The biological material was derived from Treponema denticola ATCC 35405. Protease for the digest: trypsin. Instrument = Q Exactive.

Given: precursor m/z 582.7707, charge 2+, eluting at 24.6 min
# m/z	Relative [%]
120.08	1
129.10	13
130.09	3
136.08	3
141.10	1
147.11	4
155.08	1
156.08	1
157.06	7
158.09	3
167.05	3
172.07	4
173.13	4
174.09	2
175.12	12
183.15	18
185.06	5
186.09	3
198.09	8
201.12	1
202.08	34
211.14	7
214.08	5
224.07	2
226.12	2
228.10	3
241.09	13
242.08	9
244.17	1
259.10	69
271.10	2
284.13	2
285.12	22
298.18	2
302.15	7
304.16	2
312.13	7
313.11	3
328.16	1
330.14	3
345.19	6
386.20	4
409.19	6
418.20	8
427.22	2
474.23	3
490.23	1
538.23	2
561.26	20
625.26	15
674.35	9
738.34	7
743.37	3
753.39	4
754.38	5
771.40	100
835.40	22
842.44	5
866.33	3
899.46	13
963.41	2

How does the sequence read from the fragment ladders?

The precursor is at m/z 582.7707, its charge is 2+, and its neutral mass is 1163.527 Da.

For the y series, read from the C-terminus and start from water plus a proton (19.018):
y1 175.12: +156.10 = R
y3 409.19: +234.07 = a gap that may be M(+15.99) + S (this step gives no order)
y4 538.23: +129.04 = E
y5 625.26: +87.03 = S
y6 738.34: +113.08 = L/I
y7 835.40: +97.06 = P
Mass difference, last y ion to MH+: 329.13 = an unresolved gap

b series, reading in from the N-terminus, initial value a proton (1.007):
b2 202.08: +201.07 = a gap that may be N + S (this step gives no order)
b3 259.10: +57.02 = G
b4 330.14: +71.04 = A

Combined: <201.07>GAPLSE<234.07>R. These steps give only the mass of each gap. I and L are not distinguished.

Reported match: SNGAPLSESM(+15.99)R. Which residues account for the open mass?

- SN: calculated 201.075, observed 201.07
- SM(+15.99): calculated 234.067, observed 234.07
The peptide's calculated mass is 1163.524 Da.

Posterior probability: 0.99
Ions assigned: y1-NH3+ 158.09, int(NG) 172.07, int(LS-CO) 173.13, a2+ 174.09, y1+ 175.12, int(PL-CO) 183.15, b2-NH3+ 185.06, int(LS) 201.12, b2+ 202.08, int(PL) 211.14, int(GAP) 226.12, b3-H2O+ 241.09, b3-NH3+ 242.08, b3+ 259.10, int(PLS) 298.18, a4+ 302.15, b4-H2O+ 312.13, b4-NH3+ 313.11, b4+ 330.14, y3-CH4SO+ 345.19, y7-CH4SO++ 386.20, y3+ 409.19, y7++ 418.20, int(PLSE) 427.22, y4-CH4SO+ 474.23, y4+ 538.23, y5-CH4SO+ 561.26, y5+ 625.26, y6-CH4SO+ 674.35, y6+ 738.34, y7-CH4SO+ 771.40, y7+ 835.40, y8-CH4SO+ 842.44, y9-CH4SO+ 899.46